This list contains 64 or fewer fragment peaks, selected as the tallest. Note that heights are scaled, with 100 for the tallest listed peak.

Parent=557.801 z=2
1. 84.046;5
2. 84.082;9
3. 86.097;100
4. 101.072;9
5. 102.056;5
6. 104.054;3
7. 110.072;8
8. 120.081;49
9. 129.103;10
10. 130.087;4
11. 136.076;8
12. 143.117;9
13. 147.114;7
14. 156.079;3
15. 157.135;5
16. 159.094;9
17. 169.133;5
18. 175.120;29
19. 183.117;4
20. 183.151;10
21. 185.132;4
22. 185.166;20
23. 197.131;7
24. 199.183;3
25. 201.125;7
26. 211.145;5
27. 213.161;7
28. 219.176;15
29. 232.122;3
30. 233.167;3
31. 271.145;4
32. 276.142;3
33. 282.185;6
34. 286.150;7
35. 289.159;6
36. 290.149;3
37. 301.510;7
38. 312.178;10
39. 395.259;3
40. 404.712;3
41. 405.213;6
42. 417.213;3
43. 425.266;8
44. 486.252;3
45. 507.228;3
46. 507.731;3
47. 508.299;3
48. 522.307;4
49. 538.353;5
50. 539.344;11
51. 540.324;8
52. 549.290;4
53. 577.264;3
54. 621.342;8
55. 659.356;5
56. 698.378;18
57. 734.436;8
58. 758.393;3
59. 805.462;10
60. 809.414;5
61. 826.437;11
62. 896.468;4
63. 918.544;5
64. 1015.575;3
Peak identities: [(84.046, "immonium Q-NH3"), (86.097, "immonium L/I"), (101.072, "immonium Q"), (110.072, "immonium H"), (120.081, "immonium F"), (175.120, "y1"), (271.145, "b2-H2O"), (289.159, "b2"), (312.178, "y2"), (405.213, "y6-NH3²⁺"), (417.213, "b3"), (425.266, "y3"), (538.353, "y4"), (549.290, "precursor-NH3²⁺"), (698.378, "y5"), (809.414, "y6-NH3"), (826.437, "y6")]
Proposed sequence: [Formyl]-LFQC[Carbamidomethyl]LLHR
Estimated probability: 0.85
Chemical formula: C50H79N15O12S
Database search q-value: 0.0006
From protein: X-ray repair cross-complementing protein 5 (XRCC5, P13010)
Position in protein: 490-497
Taxon: Homo sapiens
Precursor neutral mass: 1113.587 Da

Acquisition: Sample species: Homo sapiens. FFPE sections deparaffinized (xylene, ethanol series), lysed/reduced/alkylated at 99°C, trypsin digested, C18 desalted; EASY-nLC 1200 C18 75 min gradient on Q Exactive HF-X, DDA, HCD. Sample conditions: material: kidney biopsy, formalin-fixed paraffin-embedded; clinical group: focal segmental glomerulosclerosis (children). enzyme=trypsin. The peptide ions were fragmented by HCD.